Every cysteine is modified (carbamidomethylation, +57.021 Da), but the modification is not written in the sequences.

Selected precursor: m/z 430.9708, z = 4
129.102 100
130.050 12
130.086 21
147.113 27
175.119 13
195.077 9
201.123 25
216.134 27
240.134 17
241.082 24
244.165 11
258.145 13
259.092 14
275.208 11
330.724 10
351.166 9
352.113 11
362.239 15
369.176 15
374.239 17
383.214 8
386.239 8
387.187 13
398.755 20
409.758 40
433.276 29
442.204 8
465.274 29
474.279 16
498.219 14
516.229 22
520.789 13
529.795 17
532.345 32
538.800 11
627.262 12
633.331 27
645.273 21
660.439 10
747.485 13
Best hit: KEEEEEEASKVASKK
P(correct): 99%
Precursor error: +0.8 ppm; Backbone bonds with an ion: 13 of 14; Protein match: Alpha-internexin (INA, Q16352); Organism: Homo sapiens
Annotated peaks: 129.102 = y1-H2O | 409.758 = y8++ | 532.345 = y5 | 433.276 = y4 | 465.274 = y9-H2O++ | 147.113 = y1 | 216.134 = SK internal | 241.082 = EE-H2O internal | 516.229 = b4 | 130.086 = y1-NH3 | 645.273 = b5 | 374.239 = y7++ | 240.134 = b2-H2O | 529.795 = y10-H2O++ | 474.279 = y9++ | 362.239 = y3 | 369.176 = b3-H2O | 259.092 = EE internal | 498.219 = b4-H2O | 258.145 = b2 | 387.187 = b3 | 627.262 = b5-H2O | 538.800 = y10++ | 275.208 = y2 | 660.439 = y6 | 330.724 = y6++ | 386.239 = ASKV internal

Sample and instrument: The material is from Homo sapiens. Digestion of the proteins employed trypsin. Precursors were fragmented using HCD.